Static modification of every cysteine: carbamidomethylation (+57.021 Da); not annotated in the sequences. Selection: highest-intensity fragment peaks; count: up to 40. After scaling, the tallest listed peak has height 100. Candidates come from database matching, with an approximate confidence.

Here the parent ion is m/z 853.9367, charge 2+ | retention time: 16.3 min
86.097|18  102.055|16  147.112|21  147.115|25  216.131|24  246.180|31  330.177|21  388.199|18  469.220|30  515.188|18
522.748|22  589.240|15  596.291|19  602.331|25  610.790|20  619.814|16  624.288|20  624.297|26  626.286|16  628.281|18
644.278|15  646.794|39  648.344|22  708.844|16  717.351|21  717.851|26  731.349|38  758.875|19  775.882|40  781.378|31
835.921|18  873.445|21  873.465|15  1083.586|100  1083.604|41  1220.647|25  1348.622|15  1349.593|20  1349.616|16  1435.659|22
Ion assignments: immonium L/I = 86.097; immonium E = 102.055; y1 = 147.112; y2 = 246.180; b5-H2O = 469.220; internal PQCE = 515.188; a6 = 596.291; b6 = 624.288; y5 = 648.344; b13++ = 731.349; y13++ = 775.882; y7 = 873.445; y9 = 1083.586; y10 = 1220.647; b12 = 1348.622; b12 isotope = 1349.616
Proposed peptides:
1. GVGWSHPLPQCEIVK	0.99
Modified residues: only the fixed ones | Matched intensity: 46% | Bonds covered: 8 of 14 | Protein: C4b-binding protein alpha chain (C4BPA, P04003) | Protein positions: 160-174 | Neutral mass: 1705.859 Da | Order not fixed by the main ion series: G1-V2, G3-S5, P7-L8, P9-Q10, C11-E12

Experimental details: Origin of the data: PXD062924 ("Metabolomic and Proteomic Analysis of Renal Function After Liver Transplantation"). The sample was taken from Homo sapiens. Serum from liver transplant recipients with normal or impaired kidney function after transplantation, plus one patient whose kidney function recovered, was profiled by untargeted metabolomics and proteomics at 2 and 5 weeks post-transplant. The runs deposited here are repeated iterative MS/MS acquisitions of a pooled, albumin and immunoglobulin depleted serum digest used for peptide identification. Sample details: run type: pooled QC; method: iterative MS/MS, 8 µl injection, HSA/immunoglobulin depleted. Proteins were cut into peptides with trypsin. Precursor fragmentation: CID.